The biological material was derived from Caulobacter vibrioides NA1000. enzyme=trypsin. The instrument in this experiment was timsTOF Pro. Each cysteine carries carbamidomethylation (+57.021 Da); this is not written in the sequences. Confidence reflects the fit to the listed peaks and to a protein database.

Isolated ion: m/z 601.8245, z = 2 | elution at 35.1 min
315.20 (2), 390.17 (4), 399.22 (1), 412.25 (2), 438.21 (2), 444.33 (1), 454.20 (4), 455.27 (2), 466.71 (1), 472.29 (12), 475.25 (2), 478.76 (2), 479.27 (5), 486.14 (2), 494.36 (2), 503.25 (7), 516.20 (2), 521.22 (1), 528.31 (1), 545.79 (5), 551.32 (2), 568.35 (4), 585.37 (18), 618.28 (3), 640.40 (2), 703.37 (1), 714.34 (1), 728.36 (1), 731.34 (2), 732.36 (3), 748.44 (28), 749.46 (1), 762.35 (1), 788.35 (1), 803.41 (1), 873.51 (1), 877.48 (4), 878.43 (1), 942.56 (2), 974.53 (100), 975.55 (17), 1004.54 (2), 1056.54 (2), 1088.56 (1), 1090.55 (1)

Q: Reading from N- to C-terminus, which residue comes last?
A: The residue is arginine (R).

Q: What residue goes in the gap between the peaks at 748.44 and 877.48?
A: For a gap of 129.04, the match is glutamate (E), with residue mass 129.04.

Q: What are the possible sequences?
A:
1) LDPEYLPLSR (confidence 0.99)

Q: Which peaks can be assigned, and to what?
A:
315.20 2 unassigned
390.17 4 int. PEY
399.22 1 unassigned
412.25 2 unassigned
438.21 2 unassigned
444.33 1 unassigned
454.20 4 unassigned
455.27 2 y4-NH3
466.71 1 unassigned
472.29 12 y4
475.25 2 unassigned
478.76 2 y8-H2O^2
479.27 5 unassigned
486.14 2 unassigned
494.36 2 unassigned
503.25 7 unassigned
516.20 2 unassigned
521.22 1 unassigned
528.31 1 unassigned
545.79 5 unassigned
551.32 2 unassigned
568.35 4 y5-NH3
585.37 18 y5
618.28 3 b5
640.40 2 unassigned
703.37 1 unassigned
714.34 1 unassigned
728.36 1 unassigned
731.34 2 unassigned
732.36 3 unassigned
748.44 28 y6
749.46 1 unassigned
762.35 1 unassigned
788.35 1 unassigned
803.41 1 unassigned
873.51 1 unassigned
877.48 4 y7
878.43 1 unassigned
942.56 2 unassigned
974.53 100 y8
975.55 17 unassigned
1004.54 2 unassigned
1056.54 2 unassigned
1088.56 1 unassigned
1090.55 1 unassigned